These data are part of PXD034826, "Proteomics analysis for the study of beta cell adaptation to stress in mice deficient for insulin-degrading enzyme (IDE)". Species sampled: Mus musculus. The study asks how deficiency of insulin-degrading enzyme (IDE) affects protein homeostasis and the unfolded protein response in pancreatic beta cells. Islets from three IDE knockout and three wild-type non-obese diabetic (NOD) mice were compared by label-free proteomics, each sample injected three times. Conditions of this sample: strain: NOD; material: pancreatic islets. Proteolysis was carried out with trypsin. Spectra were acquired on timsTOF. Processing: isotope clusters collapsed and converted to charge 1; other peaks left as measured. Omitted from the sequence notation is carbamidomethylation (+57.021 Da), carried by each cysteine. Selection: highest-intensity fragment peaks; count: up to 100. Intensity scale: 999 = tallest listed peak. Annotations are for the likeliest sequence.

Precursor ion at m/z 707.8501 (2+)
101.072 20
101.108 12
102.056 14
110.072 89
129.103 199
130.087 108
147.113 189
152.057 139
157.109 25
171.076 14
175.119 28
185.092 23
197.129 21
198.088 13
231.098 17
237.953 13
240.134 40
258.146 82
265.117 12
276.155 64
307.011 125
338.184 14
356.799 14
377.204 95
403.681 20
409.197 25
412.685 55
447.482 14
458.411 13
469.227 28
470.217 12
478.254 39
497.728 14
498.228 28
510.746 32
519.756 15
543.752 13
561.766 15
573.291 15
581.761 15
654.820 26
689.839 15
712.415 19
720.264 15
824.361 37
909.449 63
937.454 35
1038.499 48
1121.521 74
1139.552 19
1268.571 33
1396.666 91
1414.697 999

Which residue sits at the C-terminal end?
Lysine, written K.

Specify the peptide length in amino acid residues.
12 residues in total.

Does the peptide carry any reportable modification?
None.

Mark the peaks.
101.108 (immonium K), 102.056 (immonium E), 110.072 (immonium H), 129.103 (y(1)-H2O), 130.087 (y(1)-NH3), 147.113 (y(1)), 258.146 (y(2)-H2O), 276.155 (y(2)), 377.204 (y(3)), 403.681 (b(7)-H2O^2+), 409.197 (b(3)), 412.685 (b(7)^2+), 469.227 (b(8)^2+), 478.254 (y(4)), 510.746 (b(9)-H2O^2+), 519.756 (b(9)^2+), 561.766 (b(10)-NH3^2+), 824.361 (b(7)), 937.454 (b(8)), 1038.499 (b(9)), 1121.521 (y(10)), 1139.552 (b(10)), 1268.571 (b(11)), 1414.697 (p)

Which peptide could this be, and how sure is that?
RHDAETNITTEK
Confidence: very high

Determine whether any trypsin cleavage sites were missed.
The chain stayed uncut after R1, which makes 1.

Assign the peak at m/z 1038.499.
At m/z 1038.499 the ion is b(9), which denotes the first 9 residues (RHDAETNIT), charge 1+.

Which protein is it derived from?
Kinesin-like protein KIF1A (Kif1a, P33173), residues 229 to 240.